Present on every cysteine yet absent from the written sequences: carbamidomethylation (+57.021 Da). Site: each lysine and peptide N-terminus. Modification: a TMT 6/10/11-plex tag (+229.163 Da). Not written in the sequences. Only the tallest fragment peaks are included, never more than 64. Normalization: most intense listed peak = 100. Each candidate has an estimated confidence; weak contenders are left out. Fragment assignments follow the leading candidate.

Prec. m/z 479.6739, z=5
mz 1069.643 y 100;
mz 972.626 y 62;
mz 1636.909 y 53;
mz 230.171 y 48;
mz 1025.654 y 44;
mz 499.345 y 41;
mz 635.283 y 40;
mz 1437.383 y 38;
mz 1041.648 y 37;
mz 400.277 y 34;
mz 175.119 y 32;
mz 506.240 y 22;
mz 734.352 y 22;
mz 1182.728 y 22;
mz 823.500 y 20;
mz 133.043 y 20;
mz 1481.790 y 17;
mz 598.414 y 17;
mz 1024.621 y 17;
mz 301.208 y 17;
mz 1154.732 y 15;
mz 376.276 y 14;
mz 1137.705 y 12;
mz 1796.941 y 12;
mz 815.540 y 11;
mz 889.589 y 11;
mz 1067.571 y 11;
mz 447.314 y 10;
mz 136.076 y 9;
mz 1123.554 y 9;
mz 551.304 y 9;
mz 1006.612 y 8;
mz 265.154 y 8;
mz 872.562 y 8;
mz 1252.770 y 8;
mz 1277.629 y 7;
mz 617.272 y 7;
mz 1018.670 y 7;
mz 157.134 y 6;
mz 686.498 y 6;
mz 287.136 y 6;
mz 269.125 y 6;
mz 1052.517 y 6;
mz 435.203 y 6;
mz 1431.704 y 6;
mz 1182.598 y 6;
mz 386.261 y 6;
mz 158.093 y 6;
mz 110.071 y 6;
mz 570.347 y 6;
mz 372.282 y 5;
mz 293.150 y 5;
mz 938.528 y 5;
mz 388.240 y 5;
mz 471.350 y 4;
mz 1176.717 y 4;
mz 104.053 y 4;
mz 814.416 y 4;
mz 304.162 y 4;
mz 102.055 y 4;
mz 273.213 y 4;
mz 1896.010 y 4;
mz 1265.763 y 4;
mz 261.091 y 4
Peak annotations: 175.119: y1+ | 823.500: y4+ | 938.528: y5+ | 1067.571: y6+ | 1182.598: y7+ | 1636.909: y9+ | 1796.941: y10+ | 1896.010: y11+ | 301.208: b1+ | 400.277: b2+ | 499.345: b3+ | 598.414: b4+ | 158.093: y1-NH3+ | 273.213: a1+ | 372.282: a2+ | 471.350: a3+ | 570.347: int(PKD) | 814.416: int(PKDED) | 102.055: imm(E) | 133.043: imm(C(cam)) | 136.076: imm(Y) | 230.171: whole tag
Potential peptides:
* AVVVCPKDEDYKQR	0.99
Elemental formula: C97[13C]12H179N24[15N]3O30S
Monoisotopic mass: 2393.3346 Da
Precursor mass error: -0.6 ppm
Matched intensity: 36%
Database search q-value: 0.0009
Source protein: Heterogeneous nuclear ribonucleoprotein U (HNRNPU, Q00839)
Taxon: Homo sapiens

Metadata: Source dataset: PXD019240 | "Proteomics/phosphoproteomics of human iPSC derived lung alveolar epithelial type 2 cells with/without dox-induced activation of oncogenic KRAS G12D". Sample source (organism): Homo sapiens. Digested with trypsin. Instrument = Q Exactive HF-X. Note that fragments of known charge are reported as if singly charged.